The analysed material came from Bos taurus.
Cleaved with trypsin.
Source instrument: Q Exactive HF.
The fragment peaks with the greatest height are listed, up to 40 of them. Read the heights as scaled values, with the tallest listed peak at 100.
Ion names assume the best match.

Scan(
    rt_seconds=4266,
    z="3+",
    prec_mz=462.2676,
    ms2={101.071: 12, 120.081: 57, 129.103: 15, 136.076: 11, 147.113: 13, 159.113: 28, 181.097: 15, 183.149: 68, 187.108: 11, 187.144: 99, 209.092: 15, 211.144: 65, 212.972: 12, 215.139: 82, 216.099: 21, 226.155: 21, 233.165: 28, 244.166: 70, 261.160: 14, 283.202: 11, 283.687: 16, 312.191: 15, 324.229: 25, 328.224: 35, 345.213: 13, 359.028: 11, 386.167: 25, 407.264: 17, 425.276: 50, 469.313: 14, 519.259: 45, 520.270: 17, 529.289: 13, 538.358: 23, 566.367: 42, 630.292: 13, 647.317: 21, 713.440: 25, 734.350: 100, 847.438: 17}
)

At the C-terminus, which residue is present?
K (lysine).

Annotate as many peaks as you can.
m/z 147.113: y1
m/z 244.166: y2
m/z 345.213: y3
m/z 519.259: y4
m/z 647.317: y5
m/z 734.350: y6
m/z 847.438: y7
m/z 529.289: y9^2
m/z 215.139: b2
m/z 328.224: b3
m/z 425.276: b4
m/z 538.358: b5
m/z 129.103: y1-18
m/z 226.155: y2-18
m/z 630.292: y5-17
m/z 407.264: b4-18
m/z 187.144: a2
m/z 183.149: internal IP-28
m/z 211.144: internal IP
m/z 216.099: internal SQ
m/z 324.229: internal IIP
m/z 101.071: Q immonium

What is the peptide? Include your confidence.
TIIPLISQC[Propionamide]TPK
How sure: secure
Other candidates: nothing close

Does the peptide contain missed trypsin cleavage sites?
No, none.

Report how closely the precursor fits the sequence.
That is an error of +1.0 ppm, since the calculated m/z is 462.2671.

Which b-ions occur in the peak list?
b2, b3, b4 and b5.

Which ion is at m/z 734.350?
The ion at m/z 734.350 is y6, corresponding to the last 6 residues (SQCTPK), charge 1+.